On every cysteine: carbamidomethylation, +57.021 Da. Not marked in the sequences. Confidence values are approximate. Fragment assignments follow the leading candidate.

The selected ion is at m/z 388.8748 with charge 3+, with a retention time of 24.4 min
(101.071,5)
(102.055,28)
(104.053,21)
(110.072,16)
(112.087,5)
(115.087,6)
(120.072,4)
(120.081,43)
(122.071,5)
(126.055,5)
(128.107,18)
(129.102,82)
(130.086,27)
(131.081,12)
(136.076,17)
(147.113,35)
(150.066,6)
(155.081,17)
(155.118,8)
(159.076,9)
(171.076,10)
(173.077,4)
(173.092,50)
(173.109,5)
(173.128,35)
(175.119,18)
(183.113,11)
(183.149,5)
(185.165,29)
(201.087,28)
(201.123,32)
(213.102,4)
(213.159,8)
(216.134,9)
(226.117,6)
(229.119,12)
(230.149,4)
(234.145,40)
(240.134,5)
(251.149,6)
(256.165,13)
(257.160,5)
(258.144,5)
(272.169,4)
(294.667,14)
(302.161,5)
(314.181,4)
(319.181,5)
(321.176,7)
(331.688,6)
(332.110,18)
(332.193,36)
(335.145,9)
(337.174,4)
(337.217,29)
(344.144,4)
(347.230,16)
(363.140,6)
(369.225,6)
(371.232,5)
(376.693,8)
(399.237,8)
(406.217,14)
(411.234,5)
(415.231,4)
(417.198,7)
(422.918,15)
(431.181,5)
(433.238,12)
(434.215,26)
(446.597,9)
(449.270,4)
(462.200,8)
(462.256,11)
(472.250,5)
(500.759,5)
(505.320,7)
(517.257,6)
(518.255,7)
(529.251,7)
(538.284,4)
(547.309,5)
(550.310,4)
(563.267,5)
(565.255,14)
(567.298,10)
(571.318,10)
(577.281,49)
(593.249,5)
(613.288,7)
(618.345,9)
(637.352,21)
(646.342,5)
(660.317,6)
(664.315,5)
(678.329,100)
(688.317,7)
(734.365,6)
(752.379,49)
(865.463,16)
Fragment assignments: 147.113 = y1+ +K; 234.145 = y2+ +S; 321.176 = y3+ +S; 449.270 = y4+ +K; 637.352 = y6+ +ST; 319.181 = y6++; 752.379 = y7+ +D; 376.693 = y7++; 865.463 = y8+ +L; 433.238 = y8++; 201.087 = b2+ +AE; 129.102 = y1-H2O+; 130.086 = y1-NH3+; 216.134 = y2-H2O+; 734.365 = y7-H2O+; 538.284 = y10-H2O++; 173.092 = a2+; 417.198 = int LDST; 102.055 = imm. E
Proposed sequence: AEVLDSTKSSK (0.99)
PTMs: none
Molecular formula: C48H85N13O20
Calculated mass: 1163.6034 Da
Error: -0.7 ppm
Matched intensity: 31%
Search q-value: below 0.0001
Protein: Cytochrome b-c1 complex subunit Rieske, mitochondrial (Uqcrfs1, Q9CR68)
Residues: 94-104
Organism: Mus musculus
Order not fixed by the main ion series: A1-E2, S6-T7

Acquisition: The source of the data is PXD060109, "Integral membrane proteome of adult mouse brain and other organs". In terms of species, the sample is from Mus musculus. Conditions of this sample: genotype: wild type; material: skeletal muscle; extract: integral membrane fraction (carbonate-extracted); time: adult. Digest: trypsin.